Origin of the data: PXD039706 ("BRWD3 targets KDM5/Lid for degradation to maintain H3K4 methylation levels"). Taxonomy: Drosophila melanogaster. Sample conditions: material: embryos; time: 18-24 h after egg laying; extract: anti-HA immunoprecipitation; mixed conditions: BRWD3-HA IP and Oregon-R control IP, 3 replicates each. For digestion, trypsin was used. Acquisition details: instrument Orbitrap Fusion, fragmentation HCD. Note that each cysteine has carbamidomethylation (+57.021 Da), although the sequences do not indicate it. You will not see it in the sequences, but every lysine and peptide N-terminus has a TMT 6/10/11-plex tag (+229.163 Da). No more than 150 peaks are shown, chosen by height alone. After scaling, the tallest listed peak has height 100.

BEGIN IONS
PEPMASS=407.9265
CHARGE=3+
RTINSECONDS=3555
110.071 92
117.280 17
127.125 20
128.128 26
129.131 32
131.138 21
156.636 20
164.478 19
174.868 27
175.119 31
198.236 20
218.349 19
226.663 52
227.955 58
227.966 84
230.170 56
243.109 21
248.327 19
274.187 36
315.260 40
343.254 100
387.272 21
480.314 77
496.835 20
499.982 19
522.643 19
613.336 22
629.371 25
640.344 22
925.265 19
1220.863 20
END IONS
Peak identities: 175.119 is y1 +R, 274.187 is y2 +V, 387.272 is y3 +L, 629.371 is y5 +NQ, 343.254 is b1 +L, 480.314 is b2 +H, 315.260 is a1, 243.109 is int. NQ, 110.071 is H immonium, 230.170 is cleaved tag, 127.125 is tag reporter, 128.128 is tag reporter, 129.131 is tag reporter, 131.138 is tag reporter
What it could be:
- LHLNQLVR (prob. 99%)
Elemental formula: C52[13C]4H97N16[15N]O13; Monoisotopic mass: 1220.7556 Da; Mass error: +1.7 ppm; Matched intensity: 56%; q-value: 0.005; Protein match: DNA replication licensing factor Mcm2 (Mcm2, P49735); Position in protein: 285-292; Species: Drosophila melanogaster; Observed mass: 1220.758 Da; Order not fixed by the main ion series: N4-Q5